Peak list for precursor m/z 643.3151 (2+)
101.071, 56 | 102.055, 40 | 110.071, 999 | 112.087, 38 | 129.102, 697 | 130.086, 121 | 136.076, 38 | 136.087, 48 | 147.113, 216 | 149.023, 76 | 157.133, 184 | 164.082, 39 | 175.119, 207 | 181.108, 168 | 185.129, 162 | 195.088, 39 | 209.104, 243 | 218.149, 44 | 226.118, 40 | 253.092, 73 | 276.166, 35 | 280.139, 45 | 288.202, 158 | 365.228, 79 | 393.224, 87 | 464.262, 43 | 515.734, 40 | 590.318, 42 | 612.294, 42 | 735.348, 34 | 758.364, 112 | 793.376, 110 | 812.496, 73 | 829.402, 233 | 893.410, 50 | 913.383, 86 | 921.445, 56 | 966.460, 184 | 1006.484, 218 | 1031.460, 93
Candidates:
1. AIAHAEAEQM(+15.99)AK (prob. 0.99)
Molecular formula: C53H88N16O19S
Theoretical neutral mass: 1284.6132 Da
Matched intensity: 67%
Protein: Putative flotillin-1 (A0A3Q0KCQ0)
Residues: 332-343
Taxon: Schistosoma mansoni
Measured neutral mass: 1284.616 Da
Identified fragments:
Q immonium: 101.071
E immonium: 102.055
H immonium: 110.071
y1-H2O: 129.102
y1-NH3: 130.086
y1: 147.113
a2: 157.133
b2: 185.129
y2: 218.149
int AHA: 280.139
a4: 365.228
b4: 393.224
b5: 464.262
y9++: 515.734
y7-CH4SO: 758.364
b8: 793.376
y8-CH4SO: 829.402
y8: 893.410
b9: 921.445
y9-CH4SO: 966.460

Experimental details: The sample comes from Schistosoma mansoni. Sample conditions: material: male posterior third (back end); time: adult, 45 days after mouse infection; sex: male. The protease here was trypsin.